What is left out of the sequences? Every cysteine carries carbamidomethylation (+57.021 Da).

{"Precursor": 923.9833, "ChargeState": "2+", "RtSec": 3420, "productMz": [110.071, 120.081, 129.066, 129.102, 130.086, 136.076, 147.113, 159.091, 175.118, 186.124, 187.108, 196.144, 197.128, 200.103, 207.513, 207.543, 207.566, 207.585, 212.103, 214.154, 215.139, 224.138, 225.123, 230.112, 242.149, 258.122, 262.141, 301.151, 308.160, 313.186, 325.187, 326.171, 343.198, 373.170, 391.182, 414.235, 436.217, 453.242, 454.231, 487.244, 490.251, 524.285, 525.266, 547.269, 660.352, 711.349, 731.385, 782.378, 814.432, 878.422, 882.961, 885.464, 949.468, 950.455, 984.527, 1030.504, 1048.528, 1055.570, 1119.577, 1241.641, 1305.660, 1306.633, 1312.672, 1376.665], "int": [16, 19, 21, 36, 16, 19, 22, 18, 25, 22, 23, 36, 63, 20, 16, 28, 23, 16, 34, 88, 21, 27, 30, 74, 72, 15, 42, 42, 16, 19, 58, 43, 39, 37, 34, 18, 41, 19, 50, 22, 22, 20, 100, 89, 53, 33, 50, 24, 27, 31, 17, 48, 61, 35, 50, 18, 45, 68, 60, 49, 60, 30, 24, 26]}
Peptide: QLTQAWAVAM(ox)ALGVEDK
P(correct): 90%
Elemental formula: C81H131N21O26S | Monoisotopic mass: 1845.9295 Da | Precursor error: +12.2 ppm | Share of listed intensity explained: 76% | Bond coverage: 15 of 16 | Measured neutral mass: 1845.952 Da | Order not fixed by the main ion series: Q1-L2
Ion assignments:
147.113,y_1 +K
262.141,y_2 +D
391.182,y_3 +E
490.251,y_4 +V
547.269,y_5 +G
660.352,y_6 +L
731.385,y_7 +A
878.422,y_8 +M(ox)
949.468,y_9 +A
1048.528,y_10 +V
1119.577,y_11 +A
1305.660,y_12 +W
1376.665,y_13 +A
242.149,b_2 +QL
343.198,b_3 +T
129.102,y_1-H2O
130.086,y_1-NH3
373.170,y_3-H2O
814.432,y_8-CH4SO
885.464,y_9-CH4SO
1030.504,y_10-H2O
1055.570,y_11-CH4SO
224.138,b_2-H2O
225.123,b_2-NH3
325.187,b_3-H2O
326.171,b_3-NH3
453.242,b_4-H2O
454.231,b_4-NH3
524.285,b_5-H2O
525.266,b_5-NH3
711.349,b_6-NH3
782.378,b_7-NH3
214.154,a_2
197.128,internal LT-H2O
200.103,internal QA
212.103,internal TQ-H2O
215.139,internal LT
230.112,internal TQ
258.122,internal AW
301.151,internal TQA
414.235,internal LTQA
159.091,imm W

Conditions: The proteins had been digested by trypsin. Spectra were recorded on Q Exactive using HCD fragmentation.